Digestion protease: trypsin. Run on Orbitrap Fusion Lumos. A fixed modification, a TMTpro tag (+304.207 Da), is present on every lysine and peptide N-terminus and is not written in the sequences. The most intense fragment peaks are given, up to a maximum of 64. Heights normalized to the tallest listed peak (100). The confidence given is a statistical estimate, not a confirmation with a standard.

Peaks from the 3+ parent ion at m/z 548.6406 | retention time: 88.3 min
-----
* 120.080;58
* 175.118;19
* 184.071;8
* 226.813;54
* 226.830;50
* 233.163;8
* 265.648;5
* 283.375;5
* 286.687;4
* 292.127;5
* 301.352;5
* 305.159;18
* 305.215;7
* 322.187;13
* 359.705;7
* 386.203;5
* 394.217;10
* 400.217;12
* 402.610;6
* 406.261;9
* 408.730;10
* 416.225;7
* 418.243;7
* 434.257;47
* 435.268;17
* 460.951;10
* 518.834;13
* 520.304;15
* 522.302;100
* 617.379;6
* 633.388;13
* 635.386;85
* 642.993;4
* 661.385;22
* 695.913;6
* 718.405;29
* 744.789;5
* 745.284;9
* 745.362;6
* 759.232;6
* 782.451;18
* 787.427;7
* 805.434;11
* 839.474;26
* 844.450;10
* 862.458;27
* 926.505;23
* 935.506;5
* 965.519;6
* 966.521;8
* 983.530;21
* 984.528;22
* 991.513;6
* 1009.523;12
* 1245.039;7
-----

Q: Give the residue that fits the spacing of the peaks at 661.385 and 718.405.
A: The distance between the peaks is 57.020, which fits the residue mass of glycine (G), 57.021.

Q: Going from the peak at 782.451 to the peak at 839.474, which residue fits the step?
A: Spacing 57.023 -> glycine (G), residue mass 57.021.

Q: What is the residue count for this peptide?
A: Its length is 12 residues.

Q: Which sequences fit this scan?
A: {"ENLGSGFISLFR": "near certain, 99%"}

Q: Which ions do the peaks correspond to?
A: 522.302 (y4), 635.386 (y5), 120.080 (immonium F), 434.257 (b1), 718.405 (b4), 862.458 (b6), 839.474 (y7), 926.505 (y8), 984.528 (y9 iso1), 661.385 (b3), 983.530 (y9), 175.118 (y1), 782.451 (y6), 305.159 (y2-NH3), 435.268 (y3), 520.304 (a2), 322.187 (y2), 633.388 (a3), 1009.523 (b7), 805.434 (b5), 844.450 (b6-H2O), 406.261 (a1), 305.215 (tag ion), 787.427 (b5-H2O), 418.243 (y3-NH3), 965.519 (y9-H2O), 991.513 (b7-H2O), 617.379 (y5-H2O), 292.127 (internal SGF)